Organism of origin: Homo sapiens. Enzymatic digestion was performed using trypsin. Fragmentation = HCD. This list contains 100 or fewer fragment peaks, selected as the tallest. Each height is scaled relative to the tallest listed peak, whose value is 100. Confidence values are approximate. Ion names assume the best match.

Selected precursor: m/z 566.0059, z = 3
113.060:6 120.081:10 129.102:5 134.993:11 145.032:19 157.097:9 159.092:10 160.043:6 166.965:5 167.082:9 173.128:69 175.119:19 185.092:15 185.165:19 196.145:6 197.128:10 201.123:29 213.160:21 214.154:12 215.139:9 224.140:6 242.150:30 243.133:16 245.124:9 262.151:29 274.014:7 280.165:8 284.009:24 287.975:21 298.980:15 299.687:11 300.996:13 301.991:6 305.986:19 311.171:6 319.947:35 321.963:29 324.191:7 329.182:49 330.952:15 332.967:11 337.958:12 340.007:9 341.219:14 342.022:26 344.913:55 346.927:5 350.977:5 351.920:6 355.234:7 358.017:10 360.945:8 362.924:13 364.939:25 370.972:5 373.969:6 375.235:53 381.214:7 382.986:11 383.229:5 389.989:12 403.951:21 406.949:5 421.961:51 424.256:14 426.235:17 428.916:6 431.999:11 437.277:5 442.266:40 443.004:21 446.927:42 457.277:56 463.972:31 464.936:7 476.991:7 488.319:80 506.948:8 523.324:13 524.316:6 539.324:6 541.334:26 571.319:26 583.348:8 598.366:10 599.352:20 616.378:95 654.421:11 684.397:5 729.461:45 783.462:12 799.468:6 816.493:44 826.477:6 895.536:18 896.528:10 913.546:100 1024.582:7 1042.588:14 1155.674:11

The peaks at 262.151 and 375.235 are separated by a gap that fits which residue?
That is a gap of 113.084, so it matches leucine or isoleucine (L/I) (residue mass 113.084).

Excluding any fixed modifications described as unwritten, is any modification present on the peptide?
Modifications to report: none.

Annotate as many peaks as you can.
y(1) +R = 175.119 | y(2) +S = 262.151 | y(3) +L = 375.235 | y(4) +L = 488.319 | y(5) +Q = 616.378 | y(6) +L = 729.461 | y(7) +S = 816.493 | y(8) +P = 913.546 | y(8)++ = 457.277 | y(9) +E = 1042.588 | y(10) +L = 1155.674 | b(2) +SL = 201.123 | b(3) +Q = 329.182 | b(4) +L = 442.266 | b(5) +V = 541.334 | b(6) +L = 654.421 | b(7) +E = 783.462 | y(2)-NH3 = 245.124 | y(5)-H2O = 598.366 | y(5)-NH3 = 599.352 | y(5)-H2O++ = 299.687 | y(7)-NH3 = 799.468 | y(8)-H2O = 895.536 | y(8)-NH3 = 896.528 | y(9)-H2O = 1024.582 | b(3)-H2O = 311.171 | b(4)-H2O = 424.256 | b(5)-H2O = 523.324 | a(2) = 173.128 | int. PS-CO = 157.097 | int. PS-H2O = 167.082 | int. PS = 185.092 | int. LV-CO = 185.165 | int. LV = 213.160 | int. LQ-CO = 214.154 | int. LE-CO = 215.139 | int. LQ = 242.150 | int. LE = 243.133 | int. QLV = 341.219 | int. LQL = 355.234 | int. PSLQ = 426.235

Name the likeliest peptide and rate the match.
SLQLVLEPSLQLLSR
Estimated probability: 0.99
Other candidates: none in contention